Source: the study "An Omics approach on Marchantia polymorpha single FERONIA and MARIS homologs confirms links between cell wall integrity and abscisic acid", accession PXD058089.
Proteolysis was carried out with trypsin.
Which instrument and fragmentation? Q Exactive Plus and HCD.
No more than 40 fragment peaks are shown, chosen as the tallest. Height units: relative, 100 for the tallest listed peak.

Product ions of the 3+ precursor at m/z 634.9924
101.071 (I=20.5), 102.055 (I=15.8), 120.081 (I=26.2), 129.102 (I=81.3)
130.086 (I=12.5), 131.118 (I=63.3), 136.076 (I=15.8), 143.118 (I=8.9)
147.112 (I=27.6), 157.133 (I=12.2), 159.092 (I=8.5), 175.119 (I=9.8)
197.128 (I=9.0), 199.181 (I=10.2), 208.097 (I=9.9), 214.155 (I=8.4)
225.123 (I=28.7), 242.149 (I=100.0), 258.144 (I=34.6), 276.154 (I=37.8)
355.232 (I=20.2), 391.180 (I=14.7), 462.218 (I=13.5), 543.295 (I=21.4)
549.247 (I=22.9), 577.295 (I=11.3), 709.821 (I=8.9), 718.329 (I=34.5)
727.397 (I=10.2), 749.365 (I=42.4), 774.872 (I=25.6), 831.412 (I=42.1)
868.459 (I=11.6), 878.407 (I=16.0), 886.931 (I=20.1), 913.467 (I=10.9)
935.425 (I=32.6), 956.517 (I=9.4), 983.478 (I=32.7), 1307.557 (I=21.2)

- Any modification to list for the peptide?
  Negative.

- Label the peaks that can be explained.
    147.112 y1
  276.154 y2
  391.180 y3
  462.218 y4
  549.247 y5
  749.365 y7
  878.407 y8
  935.425 y9
  1307.557 y12
  718.329 y13++
  774.872 y14++
  831.412 y15++
  242.149 b2
  355.232 b3
  129.102 y1-H2O
  130.086 y1-NH3
  258.144 y2-H2O
  709.821 y13-NH3++
  886.931 y16-NH3++
  225.123 b2-NH3
  214.155 a2
  101.071 imm. Q
  102.055 imm. E

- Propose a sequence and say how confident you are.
  LQLLKDEQGELSSADEK
Probability correct: 99%
Other contenders: -